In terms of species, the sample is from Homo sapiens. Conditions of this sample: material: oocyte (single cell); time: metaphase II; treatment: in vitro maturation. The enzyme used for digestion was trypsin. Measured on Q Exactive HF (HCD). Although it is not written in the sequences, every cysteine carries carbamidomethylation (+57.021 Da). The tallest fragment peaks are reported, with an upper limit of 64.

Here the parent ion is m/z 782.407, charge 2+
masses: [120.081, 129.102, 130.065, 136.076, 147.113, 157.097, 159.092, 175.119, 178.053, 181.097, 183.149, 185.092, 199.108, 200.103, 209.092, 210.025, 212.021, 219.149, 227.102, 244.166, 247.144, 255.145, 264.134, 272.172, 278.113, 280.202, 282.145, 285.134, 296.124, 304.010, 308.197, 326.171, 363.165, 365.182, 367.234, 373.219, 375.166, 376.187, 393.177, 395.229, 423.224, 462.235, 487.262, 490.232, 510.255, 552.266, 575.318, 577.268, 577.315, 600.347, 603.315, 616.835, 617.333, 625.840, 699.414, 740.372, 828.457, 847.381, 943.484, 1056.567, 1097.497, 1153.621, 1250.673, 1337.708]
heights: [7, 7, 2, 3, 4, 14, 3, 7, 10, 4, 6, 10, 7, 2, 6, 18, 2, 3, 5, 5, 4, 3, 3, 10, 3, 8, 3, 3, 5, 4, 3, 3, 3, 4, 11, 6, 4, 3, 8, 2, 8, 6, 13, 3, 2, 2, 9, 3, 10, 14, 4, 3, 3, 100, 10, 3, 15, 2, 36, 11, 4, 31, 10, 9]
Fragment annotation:
175.119  y1 +R
272.172  y2 +P
373.219  y3 +T
487.262  y4 +N
600.347  y5 +I
699.414  y6 +V
828.457  y7 +E
943.484  y8 +D
1056.567  y9 +I
1153.621  y10 +P
577.315  y10^2
1250.673  y11 +P
625.840  y11^2
1337.708  y12 +S
227.102  b2 +EP
255.145  y2-NH3
616.835  y11-H2O^2
617.333  y11-NH3^2
209.092  b2-H2O
296.124  b3-H2O
393.177  b4-H2O
490.232  b5-H2O
603.315  b6-H2O
847.381  b8-H2O
199.108  a2
157.097  int(PS-CO)
185.092  int(PS)
264.134  int(PSP-H2O)
282.145  int(PSP)
308.197  int(PPI)
326.171  int(PID)
395.229  int(SPPI)
423.224  int(PPID)
552.266  int(PPIDE)
Top hit: EPSPPIDEVINTPR
Confidence in the match: confident
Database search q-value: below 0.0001; Protein: Importin subunit alpha-7 (KPNA6, O60684); Residues: 111-124; Organism: Homo sapiens; Order taken from the database: E1-P2